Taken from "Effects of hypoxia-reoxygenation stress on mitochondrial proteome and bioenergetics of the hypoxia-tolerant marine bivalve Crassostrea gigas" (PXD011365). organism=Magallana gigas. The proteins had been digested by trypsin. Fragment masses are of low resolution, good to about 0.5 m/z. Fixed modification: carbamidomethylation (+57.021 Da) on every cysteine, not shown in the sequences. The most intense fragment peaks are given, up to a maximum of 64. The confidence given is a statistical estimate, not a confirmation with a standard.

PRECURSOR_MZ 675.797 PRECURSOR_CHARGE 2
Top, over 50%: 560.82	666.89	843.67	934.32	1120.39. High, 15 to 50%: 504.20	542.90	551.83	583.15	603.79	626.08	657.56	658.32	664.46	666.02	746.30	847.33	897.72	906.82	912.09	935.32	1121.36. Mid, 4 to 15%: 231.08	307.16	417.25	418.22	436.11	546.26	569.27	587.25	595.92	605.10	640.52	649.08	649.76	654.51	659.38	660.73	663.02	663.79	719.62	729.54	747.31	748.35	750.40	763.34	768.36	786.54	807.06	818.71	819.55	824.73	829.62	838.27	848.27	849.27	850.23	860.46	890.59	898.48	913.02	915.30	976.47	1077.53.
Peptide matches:
#1 VMWSTYFECK [very strong, 99%]
Mods: only the fixed ones | Calculated monoisotopic mass: 1349.5784 Da | Share of listed intensity explained: 48% | Observed mass: 1349.579 Da | Residues the ladder does not order: V1-M2, C9-K10
Fragment matches:
231.08,b2
307.16,y2
417.25,b3
436.11,y3
504.20,b4
560.82,y8^2
583.15,y4
587.25,b5-H2O
605.10,b5
666.89,prec-H2O^2
746.30,y5
747.31,y5 iso1
750.40,b6-H2O
768.36,b6
847.33,y6
848.27,y6 iso1
915.30,b7
934.32,y7
935.32,y7 iso1
1120.39,y8
1121.36,y8 iso1